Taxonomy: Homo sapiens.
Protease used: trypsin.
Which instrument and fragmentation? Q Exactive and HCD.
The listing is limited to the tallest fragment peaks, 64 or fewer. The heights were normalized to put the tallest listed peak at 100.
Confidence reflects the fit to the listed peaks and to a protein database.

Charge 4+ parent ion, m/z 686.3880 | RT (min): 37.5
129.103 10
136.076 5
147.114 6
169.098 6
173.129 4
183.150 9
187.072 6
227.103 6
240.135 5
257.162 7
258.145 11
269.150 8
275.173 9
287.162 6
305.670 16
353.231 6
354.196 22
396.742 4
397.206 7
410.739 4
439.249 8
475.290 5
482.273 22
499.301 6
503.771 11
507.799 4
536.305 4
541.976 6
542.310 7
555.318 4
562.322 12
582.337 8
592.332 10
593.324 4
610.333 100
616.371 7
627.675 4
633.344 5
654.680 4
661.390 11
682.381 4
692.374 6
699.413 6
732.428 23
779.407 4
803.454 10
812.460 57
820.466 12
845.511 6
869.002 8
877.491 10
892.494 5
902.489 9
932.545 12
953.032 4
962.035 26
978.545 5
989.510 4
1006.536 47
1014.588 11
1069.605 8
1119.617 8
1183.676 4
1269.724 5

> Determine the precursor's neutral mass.
That works out to 2741.523 Da: (m/z − 1.00728) × 4.

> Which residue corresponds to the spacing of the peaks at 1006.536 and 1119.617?
The observed gap, 113.081, agrees with the residue mass of leucine or isoleucine (L/I), 113.084.

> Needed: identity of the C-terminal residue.
K, lysine.

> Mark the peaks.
{"147.11": "y1 +K", "275.17": "y2 +Q", "475.29": "y4 +SI", "562.32": "y5 +S", "661.39": "y6 +V", "732.43": "y7 +A", "845.51": "y8 +I", "932.55": "y9 +S", "1069.61": "y10 +H", "1269.72": "y12 +SL", "699.41": "y13(2+) +K", "812.46": "y15(2+) +PE", "541.98": "y15(3+)", "869.00": "y16(2+) +I", "962.04": "y18(2+) +GE", "353.23": "b3 +RPV", "482.27": "b4 +E", "610.33": "b5 +Q", "305.67": "b5(2+)", "354.20": "b6(2+) +P", "820.47": "b7 +L", "410.74": "b7(2+)", "877.49": "b8 +G", "439.25": "b8(2+)", "1006.54": "b9 +E", "503.77": "b9(2+)", "1119.62": "b10 +I", "633.34": "b17(3+)", "129.10": "y1-H2O", "257.16": "y2-H2O", "258.15": "y2-NH3", "953.03": "y18-H2O(2+)", "989.51": "b9-NH3", "582.34": "a5", "978.55": "a9", "187.07": "int. GE", "227.10": "int. PE", "555.32": "int. PEKSL", "692.37": "int. PEKSLH", "542.31": "y15(3+) 13C"}

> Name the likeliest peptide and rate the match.
1. RPVEQPLGEIPEKSLHSIAVSSIQK, 99%